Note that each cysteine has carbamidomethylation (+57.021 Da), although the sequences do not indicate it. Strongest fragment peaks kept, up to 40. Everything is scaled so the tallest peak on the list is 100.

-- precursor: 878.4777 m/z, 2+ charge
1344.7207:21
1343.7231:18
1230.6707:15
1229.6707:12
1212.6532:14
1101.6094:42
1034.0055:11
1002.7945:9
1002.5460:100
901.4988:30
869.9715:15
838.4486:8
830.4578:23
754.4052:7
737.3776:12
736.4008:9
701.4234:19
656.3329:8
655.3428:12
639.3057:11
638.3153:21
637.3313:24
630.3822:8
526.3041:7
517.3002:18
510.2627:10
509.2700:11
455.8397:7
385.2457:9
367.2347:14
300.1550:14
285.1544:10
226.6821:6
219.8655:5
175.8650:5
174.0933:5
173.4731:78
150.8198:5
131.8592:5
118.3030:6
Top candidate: ELGLNQVTAEAIEQLK
Reliability: firm, 99%
Elemental formula: C76H130N20O27
Precursor mass error: -0.3 ppm
Matched intensity: 70%
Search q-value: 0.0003
Source protein: Adenylosuccinate lyase (ade8, B6K1C5)
Protein positions: 46-61
Observed mass: 1754.941 Da
Order taken from the database: E1-G3, E13-K16
Fragment assignments:
* 285.1544 = int(GLN)
* 300.1550 = b3
* 509.2700 = b5-H2O
* 510.2627 = b5-NH3
* 517.3002 = y4
* 630.3822 = y5
* 637.3313 = b6-H2O
* 638.3153 = b6-NH3
* 655.3428 = b6
* 701.4234 = y6
* 736.4008 = b7-H2O
* 737.3776 = b7-NH3
* 754.4052 = b7
* 830.4578 = y7
* 869.9715 = precursor-NH3++
* 901.4988 = y8
* 1002.5460 = y9
* 1101.6094 = y10
* 1212.6532 = y11-NH3
* 1229.6707 = y11
* 1230.6707 = y11 isotope
* 1343.7231 = y12
* 1344.7207 = y12 isotope

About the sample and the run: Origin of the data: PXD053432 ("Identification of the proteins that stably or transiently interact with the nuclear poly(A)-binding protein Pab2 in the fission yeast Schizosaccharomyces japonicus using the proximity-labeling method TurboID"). Material from Schizosaccharomyces japonicus was analysed. Sample conditions: material: vegetative cells; genotype: Pab2-TurboID fusion; treatment: bait: Pab2-TurboID proximity labeling; extract: streptavidin enrichment of biotinylated proteins. Cleavage enzyme: trypsin. Instrument: Orbitrap Fusion, HCD.